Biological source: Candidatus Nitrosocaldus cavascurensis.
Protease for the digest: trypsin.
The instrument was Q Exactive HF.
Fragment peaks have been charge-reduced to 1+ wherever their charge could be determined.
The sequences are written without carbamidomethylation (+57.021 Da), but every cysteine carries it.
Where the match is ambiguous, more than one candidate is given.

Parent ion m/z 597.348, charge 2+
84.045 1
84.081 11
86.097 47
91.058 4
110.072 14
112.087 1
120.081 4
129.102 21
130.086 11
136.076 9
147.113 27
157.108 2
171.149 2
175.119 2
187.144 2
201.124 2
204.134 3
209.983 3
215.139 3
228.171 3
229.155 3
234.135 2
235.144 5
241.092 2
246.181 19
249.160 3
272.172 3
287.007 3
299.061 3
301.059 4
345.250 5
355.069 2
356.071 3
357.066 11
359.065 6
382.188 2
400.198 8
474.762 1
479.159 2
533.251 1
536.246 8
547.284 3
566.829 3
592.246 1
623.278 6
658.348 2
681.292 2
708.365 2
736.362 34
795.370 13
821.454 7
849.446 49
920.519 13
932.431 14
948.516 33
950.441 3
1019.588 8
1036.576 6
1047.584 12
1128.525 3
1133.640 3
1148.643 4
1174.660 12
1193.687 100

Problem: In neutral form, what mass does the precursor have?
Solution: Result 1192.681 Da; calc: (m/z − 1.00728) × 2.

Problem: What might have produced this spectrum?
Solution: RYTDSIIVVK
Match probability: 0.99

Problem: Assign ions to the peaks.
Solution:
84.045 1 n/a
84.081 11 immonium K-17
86.097 47 immonium L/I
91.058 4 n/a
110.072 14 n/a
112.087 1 immonium R-17
120.081 4 n/a
129.102 21 y1-18
130.086 11 y1-17
136.076 9 immonium Y
147.113 27 y1
157.108 2 n/a
171.149 2 n/a
175.119 2 n/a
187.144 2 n/a
201.124 2 int SI
204.134 3 n/a
209.983 3 n/a
215.139 3 n/a
228.171 3 y2-18
229.155 3 y2-17
234.135 2 n/a
235.144 5 n/a
241.092 2 n/a
246.181 19 y2
249.160 3 n/a
272.172 3 n/a
287.007 3 n/a
299.061 3 n/a
301.059 4 n/a
345.250 5 y3
355.069 2 n/a
356.071 3 n/a
357.066 11 n/a
359.065 6 n/a
382.188 2 n/a
400.198 8 n/a
474.762 1 b8^2+
479.159 2 n/a
533.251 1 n/a
536.246 8 b4
547.284 3 n/a
566.829 3 n/a
592.246 1 n/a
623.278 6 b5
658.348 2 n/a
681.292 2 n/a
708.365 2 a6
736.362 34 b6
795.370 13 n/a
821.454 7 a7
849.446 49 b7
920.519 13 a8
932.431 14 n/a
948.516 33 b8
950.441 3 n/a
1019.588 8 a9
1036.576 6 n/a
1047.584 12 b9
1128.525 3 n/a
1133.640 3 n/a
1148.643 4 n/a
1174.660 12 n/a
1193.687 100 precursor

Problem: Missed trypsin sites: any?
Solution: The peptide has 1, after R1.